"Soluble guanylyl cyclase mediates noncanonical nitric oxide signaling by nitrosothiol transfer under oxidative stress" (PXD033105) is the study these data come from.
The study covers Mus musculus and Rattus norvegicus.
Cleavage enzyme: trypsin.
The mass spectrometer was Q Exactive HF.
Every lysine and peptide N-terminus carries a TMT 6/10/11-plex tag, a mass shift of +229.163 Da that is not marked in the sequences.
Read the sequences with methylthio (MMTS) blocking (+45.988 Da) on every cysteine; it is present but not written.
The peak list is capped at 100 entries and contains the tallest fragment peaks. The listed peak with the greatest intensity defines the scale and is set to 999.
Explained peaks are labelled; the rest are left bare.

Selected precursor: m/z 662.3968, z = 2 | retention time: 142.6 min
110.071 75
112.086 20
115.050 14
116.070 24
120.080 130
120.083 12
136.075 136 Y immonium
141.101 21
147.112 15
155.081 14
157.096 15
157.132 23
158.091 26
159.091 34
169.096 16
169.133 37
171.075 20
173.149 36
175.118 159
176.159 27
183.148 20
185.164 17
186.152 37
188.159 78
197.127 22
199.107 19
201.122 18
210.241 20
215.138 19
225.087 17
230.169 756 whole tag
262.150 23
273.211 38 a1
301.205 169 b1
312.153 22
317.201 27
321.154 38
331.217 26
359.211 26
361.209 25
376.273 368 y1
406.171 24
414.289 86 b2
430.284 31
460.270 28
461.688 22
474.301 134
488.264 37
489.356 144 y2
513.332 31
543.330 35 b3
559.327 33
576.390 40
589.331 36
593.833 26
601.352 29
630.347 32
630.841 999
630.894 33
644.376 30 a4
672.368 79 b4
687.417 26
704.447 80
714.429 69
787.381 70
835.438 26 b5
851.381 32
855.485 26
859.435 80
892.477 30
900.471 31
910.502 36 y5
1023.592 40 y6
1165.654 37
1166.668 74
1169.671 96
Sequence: AIEEYLK [98%]
Modifications: only the fixed ones
Chemical formula: C56[13C]8H104N10[15N]2O17
Calculated mass: 1322.7851 Da
Error: -4.6 ppm
Explained intensity: 37%
Cleavages seen: 6 of 6
Observed mass: 1322.779 Da
Likely co-fragmented peptide: TVEGQDM[+15.9949]LYQSLK, charge 3, m/z 662.69; its peaks: b2 430.284, b3 559.327, y3 576.390, y4 704.447, b6 859.435